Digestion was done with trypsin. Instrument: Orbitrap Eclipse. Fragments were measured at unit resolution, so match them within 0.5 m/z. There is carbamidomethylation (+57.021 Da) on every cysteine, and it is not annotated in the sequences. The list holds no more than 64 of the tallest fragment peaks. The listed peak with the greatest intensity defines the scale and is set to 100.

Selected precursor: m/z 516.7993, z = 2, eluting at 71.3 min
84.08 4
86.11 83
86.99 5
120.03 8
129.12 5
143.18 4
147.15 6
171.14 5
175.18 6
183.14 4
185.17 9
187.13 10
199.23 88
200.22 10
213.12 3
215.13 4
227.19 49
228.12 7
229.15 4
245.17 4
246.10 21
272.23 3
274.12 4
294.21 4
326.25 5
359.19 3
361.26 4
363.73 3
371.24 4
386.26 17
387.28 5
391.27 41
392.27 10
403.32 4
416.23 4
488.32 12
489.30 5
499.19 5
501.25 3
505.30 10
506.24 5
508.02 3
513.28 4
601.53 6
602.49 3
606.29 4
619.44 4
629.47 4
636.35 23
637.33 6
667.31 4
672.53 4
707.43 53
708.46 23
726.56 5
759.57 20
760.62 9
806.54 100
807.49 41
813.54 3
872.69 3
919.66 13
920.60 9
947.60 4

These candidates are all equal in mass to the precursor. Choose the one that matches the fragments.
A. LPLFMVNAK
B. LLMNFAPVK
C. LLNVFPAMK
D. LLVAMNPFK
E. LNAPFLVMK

D, that is, LLVAMNPFK.

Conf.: confident
What each peak is: 120.03 = Imm-F | 129.12 = y1-H2O | 147.15 = y1 | 199.23 = a2 | 227.19 = b2 | 294.21 = y2 | 326.25 = b3 | 391.27 = y3 | 392.27 = y3 M+1 | 488.32 = y4-NH3 | 489.30 = y4-NH3 M+1 | 505.30 = y4 | 636.35 = y5 | 637.33 = y5 M+1 | 707.43 = y6 | 708.46 = y6 M+1 | 806.54 = y7 | 807.49 = y7 M+1 | 919.66 = y8 | 920.60 = y8 M+1